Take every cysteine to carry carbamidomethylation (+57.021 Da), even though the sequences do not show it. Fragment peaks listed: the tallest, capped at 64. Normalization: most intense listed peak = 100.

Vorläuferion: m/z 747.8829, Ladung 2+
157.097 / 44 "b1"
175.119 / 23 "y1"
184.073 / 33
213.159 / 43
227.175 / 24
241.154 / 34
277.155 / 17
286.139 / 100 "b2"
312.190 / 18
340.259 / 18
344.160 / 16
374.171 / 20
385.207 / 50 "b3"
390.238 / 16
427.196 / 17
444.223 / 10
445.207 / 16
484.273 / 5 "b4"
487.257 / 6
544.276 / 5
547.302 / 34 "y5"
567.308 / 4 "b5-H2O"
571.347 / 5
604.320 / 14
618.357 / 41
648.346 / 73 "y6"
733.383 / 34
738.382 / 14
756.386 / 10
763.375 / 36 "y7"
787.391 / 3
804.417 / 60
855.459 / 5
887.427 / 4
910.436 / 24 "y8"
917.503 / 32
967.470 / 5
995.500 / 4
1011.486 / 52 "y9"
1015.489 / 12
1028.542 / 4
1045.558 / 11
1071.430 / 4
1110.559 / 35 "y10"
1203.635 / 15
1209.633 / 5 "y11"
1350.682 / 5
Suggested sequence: [+43.0058]-LEVVTFDTPFAGR - high
PTMs: carbamylation on the N-terminus
Calculated mass: 1493.7514 Da
Matched intensity: 46%
Bond coverage: 9 of 12
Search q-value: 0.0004
Source protein: Biotinidase (LOC106570600, A0A1S3M651)
Location: 207-219
Organism: Salmo salar
Measured neutral mass: 1493.751 Da

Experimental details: Source organism: Salmo salar. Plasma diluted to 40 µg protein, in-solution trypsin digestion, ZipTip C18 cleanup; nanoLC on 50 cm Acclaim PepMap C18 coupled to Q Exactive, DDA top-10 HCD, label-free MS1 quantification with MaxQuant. The sample: material: blood plasma. Digest: trypsin. The mass spectrometer was Q Exactive.